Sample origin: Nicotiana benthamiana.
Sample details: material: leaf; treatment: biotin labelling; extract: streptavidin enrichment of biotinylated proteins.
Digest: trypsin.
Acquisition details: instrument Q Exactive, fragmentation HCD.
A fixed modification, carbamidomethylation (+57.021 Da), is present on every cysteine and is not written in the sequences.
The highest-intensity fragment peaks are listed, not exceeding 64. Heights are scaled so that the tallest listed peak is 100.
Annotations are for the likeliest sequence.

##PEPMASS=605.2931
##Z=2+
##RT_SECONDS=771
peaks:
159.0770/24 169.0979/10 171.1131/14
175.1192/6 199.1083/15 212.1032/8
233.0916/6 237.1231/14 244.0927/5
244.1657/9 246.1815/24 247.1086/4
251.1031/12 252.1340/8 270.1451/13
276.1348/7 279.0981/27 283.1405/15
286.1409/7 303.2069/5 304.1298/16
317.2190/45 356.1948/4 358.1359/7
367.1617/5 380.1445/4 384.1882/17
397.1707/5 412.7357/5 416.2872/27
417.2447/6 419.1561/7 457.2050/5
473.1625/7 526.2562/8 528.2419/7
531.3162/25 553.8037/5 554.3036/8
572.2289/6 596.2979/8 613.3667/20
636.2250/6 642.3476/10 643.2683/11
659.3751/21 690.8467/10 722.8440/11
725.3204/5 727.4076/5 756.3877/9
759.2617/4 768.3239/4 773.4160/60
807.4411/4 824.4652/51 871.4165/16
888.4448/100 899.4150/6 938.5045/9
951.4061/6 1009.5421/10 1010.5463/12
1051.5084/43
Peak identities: y2 +VK at 246.1815 | y3 +A at 317.2190 | y4 +V at 416.2872 | y5 +D at 531.3162 | y6 +Q at 659.3751 | y7 +N at 773.4160 | y8 +D at 888.4448 | y9 +Y at 1051.5084 | y9++ at 526.2562 | b2 +GT at 159.0770 | y6-NH3 at 642.3476 | y7-NH3 at 756.3877 | y8-NH3 at 871.4165 | b3-H2O at 304.1298 | b4-H2O at 419.1561 | VA internal at 171.1131 | QD internal at 244.0927 | YD-CO internal at 251.1031 | YD internal at 279.0981 | DVA internal at 286.1409 | DNQ internal at 358.1359 | TYD internal at 380.1445 | NQDV internal at 457.2050 | DNQD internal at 473.1625
Call: GTYDNQDVAVK
Match confidence: high, 99%
Molecular formula: C51H80N14O20; Calculated monoisotopic mass: 1208.5673 Da; Error: +3.6 ppm; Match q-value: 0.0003
Probable co-eluting peptide: TPANPNPVNGVK, 2+, precursor 604.33. Ions: b2 at 199.1083 | b3 at 270.1451 | b4 at 384.1882 | y4 at 417.2447 | y6 at 613.3667 | y7 at 727.4076 | y8 at 824.4652 | y9 at 938.5045 | y10 at 1009.5421